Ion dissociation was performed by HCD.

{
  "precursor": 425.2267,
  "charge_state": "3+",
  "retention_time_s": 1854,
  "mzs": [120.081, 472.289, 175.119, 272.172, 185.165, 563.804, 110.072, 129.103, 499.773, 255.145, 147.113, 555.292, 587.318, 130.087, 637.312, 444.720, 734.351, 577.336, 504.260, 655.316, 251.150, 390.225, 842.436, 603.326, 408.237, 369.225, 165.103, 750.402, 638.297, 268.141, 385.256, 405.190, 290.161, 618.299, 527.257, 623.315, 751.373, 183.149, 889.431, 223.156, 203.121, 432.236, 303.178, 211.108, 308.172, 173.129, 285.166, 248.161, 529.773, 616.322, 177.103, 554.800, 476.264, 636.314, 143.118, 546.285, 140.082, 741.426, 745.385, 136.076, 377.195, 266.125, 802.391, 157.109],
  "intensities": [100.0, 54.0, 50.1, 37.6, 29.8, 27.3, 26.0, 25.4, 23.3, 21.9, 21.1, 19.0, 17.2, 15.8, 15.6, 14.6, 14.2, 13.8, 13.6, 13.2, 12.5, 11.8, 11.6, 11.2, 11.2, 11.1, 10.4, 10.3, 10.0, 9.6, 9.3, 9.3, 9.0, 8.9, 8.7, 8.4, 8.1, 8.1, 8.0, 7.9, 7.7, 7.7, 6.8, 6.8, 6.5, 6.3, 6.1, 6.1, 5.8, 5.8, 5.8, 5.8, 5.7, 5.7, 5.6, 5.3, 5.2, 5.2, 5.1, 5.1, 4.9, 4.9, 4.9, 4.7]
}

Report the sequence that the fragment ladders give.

A neutral mass of 1272.658 Da follows from the precursor at m/z 425.2267 with charge 3+.

y series, C-terminal residue first, counted from water plus a proton (19.018):
y1 175.119: +156.101 = R
y2 272.172: +97.053 = P
y3 385.256: +113.084 = L/I
y4 472.289: +87.033 = S
y5 587.318: +115.029 = D
y7 745.385: +158.067 = perhaps A + S, or G + T (order unknown)
y8 842.436: +97.051 = P
What remains between the final y ion and the whole peptide (MH+)? 431.23 = a gap of unknown composition

b ions in order from the N-terminus, measured from a proton (1.007):
b ion 432.236: +431.229 = a gap of unknown composition
b ion 616.322: +184.086 = perhaps P + S (order unknown)
b ion 802.391: +186.069 = perhaps W, or A + D, or E + G (order unknown)

Joining the ladders at b 616.322 and y 745.385: 87.03 = S
Joining the ladders at b 616.322 and y 587.318: 71.03 = A

What the steps support is [431.229 Da]PSADSLPR; they leave the rest open. L stands for leucine or isoleucine, which have the same mass.

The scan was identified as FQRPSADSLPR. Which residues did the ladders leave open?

Gap 431.229 -> FQR (431.228)
The peptide's calculated mass is 1272.657 Da.

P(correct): 0.99
Ion assignments:
- 120.081: imm F
- 157.109: y1-H2O
- 175.119: y1
- 255.145: y2-NH3
- 272.172: y2
- 285.166: QR internal
- 385.256: y3
- 432.236: b3
- 472.289: y4
- 499.773: y9++
- 554.800: y10-H2O++
- 555.292: y10-NH3++
- 563.804: y10++
- 587.318: y5
- 616.322: b5
- 745.385: y7
- 802.391: b7
- 842.436: y8